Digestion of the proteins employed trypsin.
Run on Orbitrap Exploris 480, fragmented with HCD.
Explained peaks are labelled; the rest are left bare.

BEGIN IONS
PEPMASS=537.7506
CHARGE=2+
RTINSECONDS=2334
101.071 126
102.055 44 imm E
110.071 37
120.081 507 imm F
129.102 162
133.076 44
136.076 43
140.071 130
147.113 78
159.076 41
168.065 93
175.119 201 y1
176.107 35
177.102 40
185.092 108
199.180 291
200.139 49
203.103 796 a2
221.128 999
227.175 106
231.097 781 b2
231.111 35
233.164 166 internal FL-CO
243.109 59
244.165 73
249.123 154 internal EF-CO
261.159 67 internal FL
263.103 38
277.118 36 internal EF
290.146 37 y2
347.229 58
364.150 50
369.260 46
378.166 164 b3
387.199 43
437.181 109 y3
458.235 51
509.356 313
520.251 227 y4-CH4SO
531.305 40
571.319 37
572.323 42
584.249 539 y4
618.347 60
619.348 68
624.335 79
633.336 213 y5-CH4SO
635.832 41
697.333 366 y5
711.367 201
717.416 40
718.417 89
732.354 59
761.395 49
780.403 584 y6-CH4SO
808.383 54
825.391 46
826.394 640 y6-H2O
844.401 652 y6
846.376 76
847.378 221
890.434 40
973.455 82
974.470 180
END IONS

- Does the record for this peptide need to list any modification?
  Yes. To be listed: oxidation on M6.

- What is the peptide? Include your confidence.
  TEFLFM[+15.9949]DR, secure, 99%

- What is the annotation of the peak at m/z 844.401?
  mz=844.401; ion=y6; description=the last 6 residues (FLFMDR), charge 1+

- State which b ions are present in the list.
  b2 and b3.

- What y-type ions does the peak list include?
  y1, y2, y3, y4, y5 and y6.